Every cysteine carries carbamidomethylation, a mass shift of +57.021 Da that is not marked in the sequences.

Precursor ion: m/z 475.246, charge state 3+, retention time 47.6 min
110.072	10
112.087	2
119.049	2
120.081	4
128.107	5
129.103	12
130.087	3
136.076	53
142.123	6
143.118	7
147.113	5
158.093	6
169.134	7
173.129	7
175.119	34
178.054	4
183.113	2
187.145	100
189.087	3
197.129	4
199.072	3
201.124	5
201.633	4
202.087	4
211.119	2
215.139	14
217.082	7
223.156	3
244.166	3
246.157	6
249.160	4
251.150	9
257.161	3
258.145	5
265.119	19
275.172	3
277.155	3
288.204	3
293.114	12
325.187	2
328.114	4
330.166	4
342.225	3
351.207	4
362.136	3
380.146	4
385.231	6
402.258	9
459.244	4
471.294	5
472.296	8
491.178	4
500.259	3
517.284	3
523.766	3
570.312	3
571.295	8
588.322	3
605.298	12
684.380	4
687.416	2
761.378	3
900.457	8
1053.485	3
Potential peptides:
1. TLYESELADARR, firm, 99%
Chemical formula: C60H98N18O22
Bonds covered: 8 of 11
From protein: Lamin-B2 (Lmnb2, P21619)
Residues: 72-83
Residues whose order the peaks leave open: T1-L2, S5-E6, A10-R11
Ion assignments: imm. R-NH3 112.087, imm. Y 136.076, y1-NH3 158.093, y1 175.119, a2 187.145, int ES-CO 189.087, b2-H2O 197.129, int ES-H2O 199.072, y3^2 201.633, b2 215.139, int ES 217.082, int LY-CO 249.160, int YE-CO 265.119, int LY 277.155, int YE 293.114, int SEL 330.166, y6^2 351.207, int YES-H2O 362.136, int YES 380.146, y3-NH3 385.231, y3 402.258, y8^2 459.244, y4-NH3 500.259, y4 517.284, y9^2 523.766, y5-H2O 570.312, y5-NH3 571.295, y5 588.322, y10^2 605.298, y6-NH3 684.380, y8-NH3 900.457

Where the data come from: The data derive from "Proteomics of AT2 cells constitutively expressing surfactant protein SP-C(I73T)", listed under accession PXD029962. The sample was obtained from Mus musculus. The sample: strain: C57BL/6J; material: isolated lung alveolar type 2 cells; genotype: wild type (WT/CreERT). Digestion of the proteins employed trypsin. Which instrument and fragmentation? Q Exactive HF and HCD.